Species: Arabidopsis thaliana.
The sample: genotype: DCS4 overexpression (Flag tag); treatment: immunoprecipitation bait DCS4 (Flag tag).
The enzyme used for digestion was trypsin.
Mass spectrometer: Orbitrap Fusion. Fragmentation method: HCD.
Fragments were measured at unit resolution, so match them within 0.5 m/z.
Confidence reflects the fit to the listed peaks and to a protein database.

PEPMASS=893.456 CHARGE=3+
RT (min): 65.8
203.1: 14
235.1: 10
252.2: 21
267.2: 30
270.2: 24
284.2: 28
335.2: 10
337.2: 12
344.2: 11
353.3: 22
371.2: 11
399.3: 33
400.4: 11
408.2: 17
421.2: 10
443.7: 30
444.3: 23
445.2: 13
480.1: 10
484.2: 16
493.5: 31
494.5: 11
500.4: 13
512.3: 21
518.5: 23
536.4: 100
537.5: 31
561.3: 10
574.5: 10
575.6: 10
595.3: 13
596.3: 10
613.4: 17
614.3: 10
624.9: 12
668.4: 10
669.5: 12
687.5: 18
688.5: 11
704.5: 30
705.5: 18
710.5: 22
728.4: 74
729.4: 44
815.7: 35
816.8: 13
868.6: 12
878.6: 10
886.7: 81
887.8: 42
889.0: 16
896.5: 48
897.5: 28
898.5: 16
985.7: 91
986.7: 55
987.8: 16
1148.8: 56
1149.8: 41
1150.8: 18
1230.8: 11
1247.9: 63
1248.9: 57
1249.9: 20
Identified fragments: 267.2 is y2; 493.5 is b10++; 518.5 is y5-H2O; 536.4 is y5; 537.5 is y5 M+1; 574.5 is b6; 669.5 is b7-H2O; 687.5 is b7; 688.5 is b7 M+1; 704.5 is y7; 705.5 is y7 M+1; 815.7 is b8; 816.8 is b8 M+1; 868.6 is b9-H2O; 886.7 is b9; 887.8 is b9 M+1; 985.7 is b10; 986.7 is b10 M+1; 1148.8 is y11 or b11; 1230.8 is b12-NH3; 1247.9 is b12; 1248.9 is b12 M+1
Leading candidate: KGSITSIQAVYVPADDLTDPAPATTF
Confidence in the match: fairly confident, 90%
Mods: none
Intensity explained: 50%
Bond coverage: 9 of 25
Taxon: Arabidopsis thaliana
Neutral mass: 2677.346 Da